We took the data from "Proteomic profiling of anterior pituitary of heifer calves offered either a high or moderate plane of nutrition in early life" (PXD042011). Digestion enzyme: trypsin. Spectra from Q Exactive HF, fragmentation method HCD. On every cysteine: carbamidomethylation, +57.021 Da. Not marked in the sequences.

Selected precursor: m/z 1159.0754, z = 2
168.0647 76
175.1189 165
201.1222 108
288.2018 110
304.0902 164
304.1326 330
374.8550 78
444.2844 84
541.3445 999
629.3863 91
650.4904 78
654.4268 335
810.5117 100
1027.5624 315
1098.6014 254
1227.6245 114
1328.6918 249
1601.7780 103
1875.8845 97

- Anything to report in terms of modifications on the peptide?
  Nope.

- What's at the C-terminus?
  Arginine, written R.

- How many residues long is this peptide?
  21 residues long.

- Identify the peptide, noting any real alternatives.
  LSLQNCCLTEAGCGVLPGVLR, 0.99

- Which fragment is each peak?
  y1 175.1189, y2 288.2018, y4 444.2844, y5 541.3445, y6 654.4268, y8 810.5117, y10 1027.5624, y11 1098.6014, y12 1227.6245, y13 1328.6918, y15 1601.7780, y17 1875.8845, b2 201.1222

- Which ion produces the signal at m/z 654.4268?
  Ion y6 is the peak at m/z 654.4268: the last 6 residues (LPGVLR), charge 1+.

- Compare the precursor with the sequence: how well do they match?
  Expected m/z 1159.0767; deviation -1.1 ppm.